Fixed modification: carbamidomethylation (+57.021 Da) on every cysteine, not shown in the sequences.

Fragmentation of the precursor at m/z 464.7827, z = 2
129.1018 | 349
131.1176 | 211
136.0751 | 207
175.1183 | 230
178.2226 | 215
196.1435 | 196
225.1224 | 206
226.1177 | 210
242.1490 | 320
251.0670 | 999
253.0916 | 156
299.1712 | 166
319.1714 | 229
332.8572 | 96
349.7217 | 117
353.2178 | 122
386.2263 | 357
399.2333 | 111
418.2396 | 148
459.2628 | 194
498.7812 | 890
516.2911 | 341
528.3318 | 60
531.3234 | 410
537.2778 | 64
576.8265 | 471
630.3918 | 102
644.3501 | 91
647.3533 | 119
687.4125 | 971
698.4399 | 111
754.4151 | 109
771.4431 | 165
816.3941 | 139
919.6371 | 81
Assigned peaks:
mz,ion
175.12,y1
319.17,y3
418.24,y4
531.32,y5
630.39,y6
687.41,y7
242.15,b2
299.17,b3
399.23,y8-18(2+)
225.12,b2-17
Suggested sequence: LQGVLVGSR (high)
Mods: none
Formula: C40H73N13O12
Monoisotopic mass: 927.5502 Da
Precursor error: +0.7 ppm
Share of listed intensity explained: 32%
Cleavages seen: 6 of 8
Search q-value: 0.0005
Residues the ladder does not order: L1-Q2, G7-S8

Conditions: Proteins were subjected to digestion with trypsin. The instrument was Orbitrap Fusion Lumos, and the fragmentation method was HCD.